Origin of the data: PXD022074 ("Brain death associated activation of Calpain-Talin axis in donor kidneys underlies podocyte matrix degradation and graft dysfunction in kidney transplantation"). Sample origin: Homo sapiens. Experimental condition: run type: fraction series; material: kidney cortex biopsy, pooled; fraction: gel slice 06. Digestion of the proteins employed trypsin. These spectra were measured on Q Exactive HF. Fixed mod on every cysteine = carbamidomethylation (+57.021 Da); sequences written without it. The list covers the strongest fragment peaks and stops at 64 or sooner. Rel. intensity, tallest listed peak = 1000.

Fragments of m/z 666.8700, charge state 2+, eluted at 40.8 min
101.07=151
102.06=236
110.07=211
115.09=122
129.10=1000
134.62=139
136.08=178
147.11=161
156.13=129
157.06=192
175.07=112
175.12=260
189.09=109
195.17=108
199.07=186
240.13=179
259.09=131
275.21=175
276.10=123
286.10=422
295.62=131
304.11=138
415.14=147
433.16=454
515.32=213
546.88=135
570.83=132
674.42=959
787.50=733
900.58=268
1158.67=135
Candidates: {"SSEELLSALQKK": "99%"}
Bonds covered: 7 of 11
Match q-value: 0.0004
Species: Homo sapiens
Observed mass: 1331.725 Da
Peak identities: 101.07 = Q immonium | 102.06 = E immonium | 129.10 = y1-H2O | 147.11 = y1 | 157.06 = b2-H2O | 175.07 = b2 | 259.09 = EE internal | 275.21 = y2 | 286.10 = b3-H2O | 304.11 = b3 | 415.14 = b4-H2O | 433.16 = b4 | 515.32 = y9++ | 570.83 = y10-H2O++ | 674.42 = y6 | 787.50 = y7 | 900.58 = y8 | 1158.67 = y10